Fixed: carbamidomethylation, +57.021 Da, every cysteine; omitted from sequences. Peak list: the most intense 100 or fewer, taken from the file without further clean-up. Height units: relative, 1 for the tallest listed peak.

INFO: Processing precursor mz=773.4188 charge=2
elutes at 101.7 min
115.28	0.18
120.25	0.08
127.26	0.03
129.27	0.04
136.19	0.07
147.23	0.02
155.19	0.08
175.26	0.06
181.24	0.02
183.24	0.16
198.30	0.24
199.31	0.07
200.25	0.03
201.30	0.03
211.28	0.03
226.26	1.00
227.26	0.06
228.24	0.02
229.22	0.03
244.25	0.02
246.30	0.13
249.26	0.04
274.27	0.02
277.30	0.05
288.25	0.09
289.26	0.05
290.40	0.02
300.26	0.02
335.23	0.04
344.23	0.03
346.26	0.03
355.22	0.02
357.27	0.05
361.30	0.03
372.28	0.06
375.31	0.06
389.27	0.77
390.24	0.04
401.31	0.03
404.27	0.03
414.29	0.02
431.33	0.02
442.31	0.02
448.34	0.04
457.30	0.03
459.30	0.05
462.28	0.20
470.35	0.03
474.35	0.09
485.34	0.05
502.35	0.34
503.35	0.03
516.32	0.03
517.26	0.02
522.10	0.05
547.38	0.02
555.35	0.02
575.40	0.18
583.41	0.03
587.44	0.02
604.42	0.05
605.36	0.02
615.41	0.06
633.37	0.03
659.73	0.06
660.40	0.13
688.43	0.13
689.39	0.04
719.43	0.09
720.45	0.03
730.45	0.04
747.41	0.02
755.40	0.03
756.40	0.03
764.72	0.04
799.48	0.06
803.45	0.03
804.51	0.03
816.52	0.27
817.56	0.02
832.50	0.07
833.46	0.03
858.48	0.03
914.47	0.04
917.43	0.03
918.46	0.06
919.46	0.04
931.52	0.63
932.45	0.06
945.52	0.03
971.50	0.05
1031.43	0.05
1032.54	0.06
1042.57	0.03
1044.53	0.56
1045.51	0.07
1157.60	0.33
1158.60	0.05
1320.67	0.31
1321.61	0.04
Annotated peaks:
y1 +R: 175.26
y2 +A: 246.30
y3 +E: 375.31
y4 +S: 462.28
y5 +L: 575.40
y6 +L: 688.43
y7 +Q: 816.52
y8 +D: 931.52
y9 +I: 1044.53
y10 +L: 1157.60
y11 +Y: 1320.67
b2 +[Delta:H(2)C(2)]-AQ: 226.26
b3 +Y: 389.27
b4 +L: 502.35
b5 +I: 615.41
b6 +D: 730.45
b7 +Q: 858.48
b8 +L: 971.50
y2-17: 229.22
y3-18: 357.27
y7-17: 799.48
y8-17: 914.47
b3-17: 372.28
b4-17: 485.34
a2: 198.30
a3: 361.30
a4: 474.35
a5: 587.44
immonium Y: 136.19
b3 iso1: 390.24
b4 iso1: 503.35
y6 iso1: 689.39
y7 iso1: 817.56
y8 iso1: 932.45
y9 iso1: 1045.51
y10 iso1: 1158.60
y11 iso1: 1321.61
Sequence: [Delta:H(2)C(2)]-AQYLIDQLLSEAR [90%]
Modifications: an acetaldehyde adduct on the N-terminus | Error: +2.1 ppm | Cleavages seen: 11 of 12 | Precursor neutral mass: 1544.823 Da | Residues the ladder does not order: A1-Q2

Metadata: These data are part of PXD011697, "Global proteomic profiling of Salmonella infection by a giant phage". Species sampled: Salmonella phage SPN3US. Proteins were digested with trypsin. Acquired on Orbitrap Fusion Lumos. Fragments were measured at unit resolution, so match them within 0.5 m/z.